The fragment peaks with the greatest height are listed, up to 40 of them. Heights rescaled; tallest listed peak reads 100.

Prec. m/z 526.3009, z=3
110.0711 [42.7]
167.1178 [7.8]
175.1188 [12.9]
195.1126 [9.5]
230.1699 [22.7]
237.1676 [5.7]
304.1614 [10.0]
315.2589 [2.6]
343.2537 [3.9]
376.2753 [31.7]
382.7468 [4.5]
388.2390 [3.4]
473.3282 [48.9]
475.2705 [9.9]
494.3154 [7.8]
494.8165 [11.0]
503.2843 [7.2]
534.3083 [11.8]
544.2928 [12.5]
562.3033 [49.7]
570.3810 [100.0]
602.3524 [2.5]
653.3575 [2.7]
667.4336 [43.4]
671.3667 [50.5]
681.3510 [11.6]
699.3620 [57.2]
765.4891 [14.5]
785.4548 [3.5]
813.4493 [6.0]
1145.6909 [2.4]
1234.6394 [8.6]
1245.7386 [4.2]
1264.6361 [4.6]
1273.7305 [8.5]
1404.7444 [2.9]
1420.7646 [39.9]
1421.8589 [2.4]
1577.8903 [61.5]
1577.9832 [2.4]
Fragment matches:
y1+ +R	175.1188
y2+ +E	304.1614
y8+	1234.6394
b1+ +(+229.16)-I	343.2537
b2+ +C(+57.02)	503.2843
b3+ +V	602.3524
b7+	1273.7305
a1+	315.2589
a7+	1245.7386
tag ion	230.1699
Peptide: (+229.16)-IC(+57.02)VQGK(+229.16)EER, probable, 90%
Modifications: a TMT 6/10/11-plex tag on the N-terminus, carbamidomethylation on C2 and a TMT 6/10/11-plex tag on K6
Explained intensity: 11%
Cleavages seen: 5 of 8

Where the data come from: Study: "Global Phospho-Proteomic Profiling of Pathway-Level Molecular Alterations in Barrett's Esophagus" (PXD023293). Sample from Homo sapiens. Digestion was done with trypsin. Acquired on Q Exactive HF-X. Charge deconvolution was applied to those fragments whose charge was readable.